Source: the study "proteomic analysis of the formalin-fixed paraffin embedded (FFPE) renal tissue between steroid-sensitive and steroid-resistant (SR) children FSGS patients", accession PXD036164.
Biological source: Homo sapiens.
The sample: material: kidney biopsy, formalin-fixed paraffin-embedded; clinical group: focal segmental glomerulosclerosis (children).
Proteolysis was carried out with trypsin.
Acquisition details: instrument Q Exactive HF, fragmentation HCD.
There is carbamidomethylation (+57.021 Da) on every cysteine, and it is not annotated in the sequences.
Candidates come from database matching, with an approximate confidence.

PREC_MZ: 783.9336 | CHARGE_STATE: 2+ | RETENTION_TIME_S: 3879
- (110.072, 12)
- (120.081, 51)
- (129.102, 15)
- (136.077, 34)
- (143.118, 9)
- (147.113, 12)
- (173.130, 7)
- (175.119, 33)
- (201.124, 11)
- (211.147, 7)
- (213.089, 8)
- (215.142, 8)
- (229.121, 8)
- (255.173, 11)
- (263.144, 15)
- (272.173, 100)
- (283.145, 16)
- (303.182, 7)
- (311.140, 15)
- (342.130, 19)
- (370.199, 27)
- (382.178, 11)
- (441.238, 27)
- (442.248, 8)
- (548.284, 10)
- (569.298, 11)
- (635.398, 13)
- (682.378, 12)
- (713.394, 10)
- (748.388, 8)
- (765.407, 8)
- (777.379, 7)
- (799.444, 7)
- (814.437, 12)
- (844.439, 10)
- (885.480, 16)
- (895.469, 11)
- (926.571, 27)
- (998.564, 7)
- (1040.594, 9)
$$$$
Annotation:
m/z 175.119: y1 +R
m/z 272.173: y2 +P
m/z 713.394: y7
m/z 814.437: y8 +T
m/z 885.480: y9 +A
m/z 998.564: y10 +L
m/z 255.173: b2 +[Formyl]-LL
m/z 370.199: b3 +D
m/z 441.238: b4 +A
m/z 569.298: b5 +Q
m/z 682.378: b6 +L
m/z 201.124: internal LD-CO
m/z 213.089: internal DP
m/z 229.121: internal LD
Best match: [Formyl]-LLDAQLATGGIVDPR (90%)
PTMs: formylation on the N-terminus | Molecular formula: C68H115N19O23 | Error: +7.2 ppm | Matched intensity: 45% | Cleavages seen: 9 of 14 | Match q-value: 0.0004 | Measured neutral mass: 1565.853 Da